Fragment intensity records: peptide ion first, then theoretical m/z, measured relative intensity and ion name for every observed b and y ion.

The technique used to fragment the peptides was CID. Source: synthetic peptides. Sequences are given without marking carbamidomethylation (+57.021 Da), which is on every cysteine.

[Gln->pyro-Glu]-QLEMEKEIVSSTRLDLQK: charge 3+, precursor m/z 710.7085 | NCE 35
225.123 4 b2
275.171 1 y2
354.166 13 b3
371.676 2 b6++
388.255 13 y3
480.777 2 y8++
485.206 41 b4
492.739 1 b8++
503.282 2 y4
524.293 4 y9++
573.828 7 y10++
614.249 4 b5
616.366 3 y5
630.370 14 y11++
679.829 2 b12++
694.891 24 y12++
742.344 2 b6
757.880 5 b13++
758.938 31 y13++
772.468 1 y6
814.422 10 b14++
823.460 25 y14++
871.935 100 b15++
873.515 8 y7
888.980 12 y15++
928.477 9 b16++
953.501 4 y16++
960.547 3 y8
984.471 13 b8
992.506 24 b17++
1010.043 1 y17++
1047.579 7 y9
1083.539 3 b9
1146.648 2 y10
1259.732 1 y11

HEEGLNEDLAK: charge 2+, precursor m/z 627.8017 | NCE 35
218.150 6 y2
267.109 39 b2
331.234 19 y3
396.151 8 b3
405.175 2 b7++
446.261 13 y4
453.173 3 b4
462.688 3 b8++
519.230 1 b9++
554.749 1 b10++
559.272 2 y10++
566.257 14 b5
575.304 5 y5
680.300 8 b6
689.346 17 y6
802.430 6 y7
809.342 11 b7
859.452 45 y8
924.369 47 b8
988.495 100 y9
1037.453 18 b9
1108.491 24 b10
1117.537 44 y10

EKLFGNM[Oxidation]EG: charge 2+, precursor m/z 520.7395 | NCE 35
258.145 22 b2
352.117 44 y3
371.229 22 b3
456.218 33 y8++
466.160 44 y4
483.223 56 b8++
575.319 22 b5
670.250 100 y6
689.362 22 b6
783.334 56 y7

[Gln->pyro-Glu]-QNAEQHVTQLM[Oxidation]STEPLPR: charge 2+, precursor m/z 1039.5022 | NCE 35
297.119 1 b3
426.162 7 b4
482.309 64 y4
554.221 4 b5
594.308 3 y10++
611.351 16 y5
691.279 83 b6
694.366 2 y12++
712.399 10 y6
762.896 30 y13++
790.348 83 b7
799.431 39 y7
826.925 12 y14++
847.378 6 b15++
891.396 23 b8
926.965 3 y16++
946.466 27 y8
1019.454 20 b9
1059.550 23 y9
1132.538 26 b10
1187.609 22 y10
1279.574 13 b11
1288.657 100 y11
1366.606 2 b12
1387.725 31 y12
1467.653 3 b13
1524.784 12 y13
1596.696 18 b14
1806.833 7 b16

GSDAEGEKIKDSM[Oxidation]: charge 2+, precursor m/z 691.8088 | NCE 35
253.085 22 y2
260.088 5 b3
331.125 10 b4
368.112 10 y3
369.197 2 y6++
460.167 15 b5
462.229 15 y8++
496.207 44 y4
508.256 5 b10++
517.189 7 b6
526.750 17 y9++
562.269 100 y10++
565.770 27 b11++
609.291 59 y5
619.782 32 y11++
646.231 27 b7
663.298 7 y12++
737.386 41 y6
774.326 5 b8
866.429 15 y7
887.411 59 b9
923.450 100 y8
1015.505 37 b10
1052.493 22 y9
1130.532 41 b11
1217.564 15 b12

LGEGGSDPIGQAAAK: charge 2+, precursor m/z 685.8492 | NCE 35
218.150 6 y2
289.187 8 y3
300.155 4 b3
357.177 4 b4
360.224 17 y4
414.198 2 b5
488.283 3 y5
501.230 4 b6
507.764 1 y11++
536.275 5 y12++
545.304 43 y6
600.796 13 y13++
616.257 46 b7
629.307 20 y14++
658.388 7 y7
713.310 2 b8
755.441 100 y8
826.394 24 b9
870.468 27 y9
883.416 4 b10
957.500 15 y10
1011.474 16 b11
1014.521 15 y11
1071.543 25 y12
1082.511 10 b12
1153.548 15 b13
1224.585 12 b14
1257.607 1 y14

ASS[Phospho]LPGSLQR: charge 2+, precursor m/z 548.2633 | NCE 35
175.119 1 y1
303.178 3 y2
326.075 2 b3
329.188 8 y6++
416.262 6 y3
439.159 1 b4
469.229 2 y8++
503.294 2 y4
512.745 2 y9++
536.212 3 b5
560.315 5 y5
657.368 100 y6
770.452 3 y7
937.450 1 y8

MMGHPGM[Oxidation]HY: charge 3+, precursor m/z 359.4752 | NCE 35
182.081 2 y1
263.088 3 b2
310.628 21 y5++
379.158 3 y6++
407.669 37 y7++
448.172 5 b8++
457.169 6 b4
473.189 100 y8++
620.250 6 y5

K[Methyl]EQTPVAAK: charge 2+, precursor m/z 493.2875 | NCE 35
147.113 8 y1
194.631 2 y4++
218.150 25 y2
272.160 9 b2
289.187 28 y3
293.682 1 y6++
299.663 5 b5++
349.198 8 b6++
357.711 3 y7++
384.716 15 b7++
388.255 5 y4
400.219 6 b3
420.235 6 b8++
422.232 4 y8++
485.308 28 y5
501.267 5 b4
586.356 9 y6
598.320 1 b5
697.388 49 b6
714.414 22 y7
768.425 56 b7
839.462 100 b8
843.457 16 y8

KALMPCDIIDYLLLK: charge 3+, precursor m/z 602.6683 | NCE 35
243.686 5 y4++
260.197 10 y2
271.162 1 b5++
313.223 4 b3
351.177 2 b6++
373.281 26 y3
382.731 2 y6++
408.691 15 b7++
439.273 33 y7++
444.264 65 b4
465.233 43 b8++
486.365 20 y4
495.815 11 y8++
521.775 30 b9++
541.317 5 b5
553.329 9 y9++
579.288 21 b10++
633.344 2 y10++
649.428 21 y5
660.820 5 b11++
681.870 26 y11++
701.347 5 b6
717.362 21 b12++
747.391 6 y12++
764.455 100 y6
773.904 41 b13++
803.933 2 y13++
816.374 36 b7
830.446 23 b14++
839.451 3 y14++
877.539 92 y7
929.458 38 b8
990.623 7 y8
1042.542 1 b9
1105.650 4 y9

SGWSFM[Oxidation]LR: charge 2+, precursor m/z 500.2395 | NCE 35
175.119 3 y1
288.203 8 y2
331.140 37 b3
418.172 17 b4
428.213 83 y6++
435.238 11 y3
456.723 4 y7++
565.241 3 b5
582.307 35 y4
669.339 100 y5
712.276 4 b6
825.360 6 b7
855.418 4 y6

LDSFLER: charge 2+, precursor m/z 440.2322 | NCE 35
175.119 6 y1
229.118 44 b2
304.162 11 y2
316.150 7 b3
326.177 6 y5++
383.690 2 y6++
417.246 48 y3
463.219 4 b4
564.314 15 y4
576.303 4 b5
651.346 100 y5
705.345 2 b6
766.373 15 y6

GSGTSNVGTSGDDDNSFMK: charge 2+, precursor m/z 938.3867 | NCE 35
425.222 3 y3
504.205 2 b6
512.254 4 y4
558.219 3 y10++
603.273 10 b7
626.297 9 y5
660.295 1 b8
686.788 2 y13++
741.324 5 y6
743.809 6 y14++
761.342 3 b9
787.325 5 y15++
837.849 4 y16++
848.374 5 b10
856.351 10 y7
866.360 6 y17++
905.396 2 b11
909.876 1 y18++
971.378 5 y8
1020.423 4 b12
1028.399 25 y9
1115.431 27 y10
1135.450 2 b13
1216.479 15 y11
1250.477 6 b14
1273.500 100 y12
1364.520 1 b15
1372.568 18 y13
1451.552 3 b16
1486.611 8 y14
1573.643 3 y15
1598.620 1 b17
1729.661 4 b18

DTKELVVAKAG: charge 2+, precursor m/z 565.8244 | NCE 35
275.171 9 y3
345.177 2 b3
346.208 12 y4
428.742 3 b8++
445.277 18 y5
457.787 28 y9++
474.219 10 b4
492.790 10 b9++
508.311 100 y10++
528.308 51 b10++
544.345 30 y6
587.304 9 b5
657.429 16 y7
686.372 19 b6
785.440 24 b7
786.472 33 y8
856.477 37 b8
914.567 4 y9
984.572 13 b9